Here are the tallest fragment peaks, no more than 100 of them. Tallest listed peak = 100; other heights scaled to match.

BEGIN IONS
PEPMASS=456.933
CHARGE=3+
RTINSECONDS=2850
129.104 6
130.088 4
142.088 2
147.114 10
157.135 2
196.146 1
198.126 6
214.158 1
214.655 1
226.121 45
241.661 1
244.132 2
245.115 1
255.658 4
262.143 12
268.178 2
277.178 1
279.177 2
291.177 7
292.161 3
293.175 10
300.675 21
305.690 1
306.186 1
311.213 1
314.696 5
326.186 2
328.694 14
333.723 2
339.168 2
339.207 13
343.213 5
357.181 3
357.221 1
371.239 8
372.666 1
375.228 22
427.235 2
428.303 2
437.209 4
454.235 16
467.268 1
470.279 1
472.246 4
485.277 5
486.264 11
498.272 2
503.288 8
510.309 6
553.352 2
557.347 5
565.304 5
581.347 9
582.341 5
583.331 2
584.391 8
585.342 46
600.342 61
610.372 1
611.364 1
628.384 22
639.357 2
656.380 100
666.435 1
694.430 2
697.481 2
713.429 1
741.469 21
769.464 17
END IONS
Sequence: K[Carboxymethyl]RIEAIPQIDK
Conf.: moderate
Runners-up: none close
Observed mass: 1367.777 Da
Annotated peaks:
y1-H2O 129.104
y1-NH3 130.088
y1 147.114
internal-PQ-CO 198.126
internal-PQ 226.121
y2-H2O 244.132
y2-NH3 245.115
y2 262.143
y5-NH3 2+ 292.161
b4 2+ 293.175
y5 2+ 300.675
b2-NH3 326.186
b5 2+ 328.694
internal-IPQ 339.207
b2 343.213
internal-QID 357.181
y6 2+ 357.221
y3 375.228
a3 428.303
internal-PQID 454.235
internal-RIEA 470.279
y4-H2O 485.277
y4-NH3 486.264
y4 503.288
a4 557.347
b4 585.342
y5 600.342
a5 628.384
b5-NH3 639.357
b5 656.380
y6 713.429
a6 741.469
b6 769.464

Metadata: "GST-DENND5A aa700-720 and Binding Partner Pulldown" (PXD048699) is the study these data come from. Taxon: Rattus norvegicus. Enzymatic digestion was performed using trypsin. Tandem mass spectra were obtained on Orbitrap Fusion.